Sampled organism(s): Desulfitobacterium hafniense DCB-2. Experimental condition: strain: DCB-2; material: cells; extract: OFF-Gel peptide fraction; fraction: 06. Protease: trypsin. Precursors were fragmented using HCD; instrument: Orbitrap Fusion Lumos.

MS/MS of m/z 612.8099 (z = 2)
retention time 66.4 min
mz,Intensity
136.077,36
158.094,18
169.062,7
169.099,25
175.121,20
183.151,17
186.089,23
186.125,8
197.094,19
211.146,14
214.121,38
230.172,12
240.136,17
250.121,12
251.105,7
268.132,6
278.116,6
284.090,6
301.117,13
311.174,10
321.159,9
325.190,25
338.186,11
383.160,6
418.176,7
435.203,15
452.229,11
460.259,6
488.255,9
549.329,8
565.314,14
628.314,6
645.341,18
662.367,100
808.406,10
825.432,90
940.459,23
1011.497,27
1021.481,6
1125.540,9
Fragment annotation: y1 (175.121) | y2 (338.186) | y3 (452.229) | y4 (565.314) | y5 (662.367) | y6 (825.432) | y7 (940.459) | y8 (1011.497) | y9 (1125.540) | b2 (214.121) | y1-NH3 (158.094) | y2-NH3 (321.159) | y3-NH3 (435.203) | y5-NH3 (645.341) | y6-NH3 (808.406) | b2-NH3 (197.094) | b3-NH3 (268.132) | b4-NH3 (383.160) | a2 (186.125) | int(PL-CO) (183.151) | int(NA) (186.089) | int(PL) (211.146) | int(NY-CO) (250.121) | int(NY) (278.116) | int(NAD) (301.117) | int(PLN) (325.190) | int(YPLN) (488.255) | imm(Y) (136.077)
Peptide call: VNADYPLNYR - very high
Modifications: none; Chemical formula: C55H81N15O17; Bond coverage: 9 of 9; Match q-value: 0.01; Organism: Desulfitobacterium hafniense; Observed mass: 1223.605 Da; Order taken from the database: none